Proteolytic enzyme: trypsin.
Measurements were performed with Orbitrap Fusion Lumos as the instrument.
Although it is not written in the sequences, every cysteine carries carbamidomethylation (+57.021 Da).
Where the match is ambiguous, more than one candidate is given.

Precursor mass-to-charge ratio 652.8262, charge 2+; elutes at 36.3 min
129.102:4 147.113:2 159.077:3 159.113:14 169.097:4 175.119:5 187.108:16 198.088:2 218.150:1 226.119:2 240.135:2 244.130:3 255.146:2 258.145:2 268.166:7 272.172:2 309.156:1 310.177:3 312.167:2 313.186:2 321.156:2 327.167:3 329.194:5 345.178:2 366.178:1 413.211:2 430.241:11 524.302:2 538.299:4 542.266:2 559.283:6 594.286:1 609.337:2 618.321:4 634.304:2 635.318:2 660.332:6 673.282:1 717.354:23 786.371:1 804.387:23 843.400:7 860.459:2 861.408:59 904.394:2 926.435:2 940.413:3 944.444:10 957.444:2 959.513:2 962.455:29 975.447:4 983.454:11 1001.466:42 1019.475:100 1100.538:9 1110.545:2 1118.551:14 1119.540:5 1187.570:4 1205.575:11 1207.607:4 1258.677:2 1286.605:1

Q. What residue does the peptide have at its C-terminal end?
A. Arginine (R)

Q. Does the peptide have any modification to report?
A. Modifications to report: none.

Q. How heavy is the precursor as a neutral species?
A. First m/z − 1.00728, then × 2: 1303.638 Da.

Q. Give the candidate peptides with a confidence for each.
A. {"VSVGTGSGTETGPR": "confident, 99%"}

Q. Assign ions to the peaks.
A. {"175.12": "y1", "272.17": "y2", "329.19": "y3", "430.24": "y4", "559.28": "y5", "660.33": "y6", "717.35": "y7", "804.39": "y8", "861.41": "y9", "962.46": "y10", "1019.48": "y11", "1118.55": "y12", "1205.58": "y13", "187.11": "b2", "255.15": "y2-17", "312.17": "y3-17", "413.21": "y4-17", "786.37": "y8-18", "843.40": "y9-18", "944.44": "y10-18", "1001.47": "y11-18", "1100.54": "y12-18", "1187.57": "y13-18", "594.29": "y13-18^2", "169.10": "b2-18", "268.17": "b3-18", "159.11": "a2", "159.08": "int. GT", "226.12": "int. SVG-18", "240.14": "int. VGT-18", "244.13": "int. SVG", "258.15": "int. VGT", "345.18": "int. SVGT"}

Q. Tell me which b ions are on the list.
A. b2.

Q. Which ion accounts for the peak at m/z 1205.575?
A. m/z: 1205.575 | Ion: y13 | Description: the last 13 residues (SVGTGSGTETGPR), charge 1+

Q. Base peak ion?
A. Identity of m/z 1019.475: y11 - the last 11 residues (GTGSGTETGPR), charge 1+.

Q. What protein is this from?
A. Ig-like domain-containing protein (g.11487, A0A1B6GGZ2, Cuerna arida), residues 134 to 147.